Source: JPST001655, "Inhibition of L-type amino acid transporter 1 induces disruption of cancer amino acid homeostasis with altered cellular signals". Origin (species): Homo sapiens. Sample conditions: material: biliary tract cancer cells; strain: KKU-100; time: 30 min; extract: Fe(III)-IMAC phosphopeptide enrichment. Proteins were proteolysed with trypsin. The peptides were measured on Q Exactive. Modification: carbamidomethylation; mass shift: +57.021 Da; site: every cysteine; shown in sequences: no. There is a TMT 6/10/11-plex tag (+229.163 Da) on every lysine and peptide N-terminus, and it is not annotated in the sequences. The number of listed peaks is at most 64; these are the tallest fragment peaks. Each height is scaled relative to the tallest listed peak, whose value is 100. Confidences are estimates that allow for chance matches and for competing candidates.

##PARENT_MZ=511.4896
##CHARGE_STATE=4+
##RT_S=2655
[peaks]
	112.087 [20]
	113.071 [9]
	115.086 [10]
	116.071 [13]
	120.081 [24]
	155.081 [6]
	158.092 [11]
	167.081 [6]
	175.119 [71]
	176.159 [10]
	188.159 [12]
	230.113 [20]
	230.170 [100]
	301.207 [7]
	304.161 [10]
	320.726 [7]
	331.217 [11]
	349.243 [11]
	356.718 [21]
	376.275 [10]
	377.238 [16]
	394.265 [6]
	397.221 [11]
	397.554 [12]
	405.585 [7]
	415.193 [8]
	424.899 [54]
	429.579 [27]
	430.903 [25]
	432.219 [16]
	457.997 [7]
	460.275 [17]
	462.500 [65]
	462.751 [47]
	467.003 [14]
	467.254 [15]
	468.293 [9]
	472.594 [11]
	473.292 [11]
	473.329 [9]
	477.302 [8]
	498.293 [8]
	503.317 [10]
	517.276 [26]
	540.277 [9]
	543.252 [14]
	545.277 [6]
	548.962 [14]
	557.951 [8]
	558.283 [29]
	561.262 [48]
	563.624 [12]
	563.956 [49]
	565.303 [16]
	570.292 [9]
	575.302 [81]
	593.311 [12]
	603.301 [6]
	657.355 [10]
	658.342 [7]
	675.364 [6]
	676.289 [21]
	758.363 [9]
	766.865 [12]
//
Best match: FT[Phospho]DT[Phospho]RKDEQER (0.99)
Molecular formula: C74[13C]8H135N21[15N]2O33P2
Theoretical neutral mass: 2041.9277 Da
Precursor mass error: +0.8 ppm
Share of listed intensity explained: 43%
Backbone bonds with an ion: 8 of 10
Protein's organism: Homo sapiens
Neutral mass: 2041.929 Da
Stretches of unproven order: T2-T4
Labelled peaks: Imm-R-NH3 112.09; Imm-F 120.08; y1-NH3 158.09; y1 175.12; whole tag 230.17; y2 304.16; a1 349.24; b1 377.24; y7^3 397.22; y7^3 13C 397.55; y3-NH3 415.19; y3 432.22; b2-H3PO4 460.28; y6^2 517.28; y4-H2O 543.25; y4 561.26; b3-H3PO4 575.30; y5 676.29